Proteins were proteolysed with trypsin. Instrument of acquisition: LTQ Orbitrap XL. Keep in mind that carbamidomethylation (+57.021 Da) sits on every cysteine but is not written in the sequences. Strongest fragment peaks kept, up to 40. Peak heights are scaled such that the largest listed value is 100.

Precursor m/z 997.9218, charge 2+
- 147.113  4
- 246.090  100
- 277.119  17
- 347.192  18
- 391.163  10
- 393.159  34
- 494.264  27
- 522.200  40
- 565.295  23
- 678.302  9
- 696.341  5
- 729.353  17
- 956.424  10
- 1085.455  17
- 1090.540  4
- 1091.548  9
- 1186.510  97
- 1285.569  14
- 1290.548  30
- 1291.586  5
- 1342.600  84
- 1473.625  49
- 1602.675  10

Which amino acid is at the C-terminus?
Lysine, written K.

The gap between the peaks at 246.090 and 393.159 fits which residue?
Spacing 147.069 -> phenylalanine (F), residue mass 147.068.

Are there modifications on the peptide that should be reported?
No, none.

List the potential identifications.
MNFEMGVTEEMMAFAEK
Estimated confidence: 99%

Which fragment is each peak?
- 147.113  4 [y1]
- 246.090  100 [b2]
- 277.119  17 [int FE]
- 347.192  18 [y3]
- 391.163  10 [int NFE]
- 393.159  34 [b3]
- 494.264  27 [y4]
- 522.200  40 [b4]
- 565.295  23 [y5]
- 678.302  9 [unassigned]
- 696.341  5 [y6]
- 729.353  17 [unassigned]
- 956.424  10 [y8]
- 1085.455  17 [y9]
- 1090.540  4 [unassigned]
- 1091.548  9 [unassigned]
- 1186.510  97 [y10]
- 1285.569  14 [y11]
- 1290.548  30 [unassigned]
- 1291.586  5 [unassigned]
- 1342.600  84 [y12]
- 1473.625  49 [y13]
- 1602.675  10 [y14]

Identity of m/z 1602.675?
You are looking at y14 at m/z 1602.675, which corresponds to the last 14 residues (EMGVTEEMMAFAEK), charge 1+.

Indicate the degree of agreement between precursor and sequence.
Error -0.2 ppm vs. calculated m/z 997.9220.